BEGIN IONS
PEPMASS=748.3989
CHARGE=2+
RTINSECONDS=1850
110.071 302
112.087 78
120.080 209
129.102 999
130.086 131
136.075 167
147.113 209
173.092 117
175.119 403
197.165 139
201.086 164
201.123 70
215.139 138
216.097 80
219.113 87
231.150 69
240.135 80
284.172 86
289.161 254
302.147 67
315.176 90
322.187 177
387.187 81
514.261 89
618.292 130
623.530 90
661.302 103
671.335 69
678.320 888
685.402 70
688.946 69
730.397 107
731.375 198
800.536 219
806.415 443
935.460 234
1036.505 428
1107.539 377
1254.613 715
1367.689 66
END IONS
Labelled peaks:
| m/z | ion |
|---|---|
| 175.119 | y1 |
| 289.161 | y3 |
| 678.320 | y6 |
| 806.415 | y7 |
| 935.460 | y8 |
| 1036.505 | y9 |
| 1107.539 | y10 |
| 1254.613 | y11 |
| 1367.689 | y12 |
| 173.092 | int. AT |
| 219.113 | int. FA |
| 112.087 | immonium R-NH3 |
| 120.080 | immonium F |
| 136.075 | immonium Y |
Match: KIFATEKPYEGGR
P(correct): 0.99
PTMs: none; Calculated mass: 1494.7831 Da; Precursor error: +0.1 ppm; Cleavages seen: 9 of 12; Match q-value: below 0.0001; Source protein: NADH dehydrogenase [ubiquinone] iron-sulfur protein 5 (G4VNQ8); Residues the ladder does not order: P8-E10

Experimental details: Biological source: Schistosoma mansoni. Conditions of this sample: material: male posterior third (back end); time: adult, 45 days after mouse infection; sex: male. The peptides come from proteins digested with trypsin.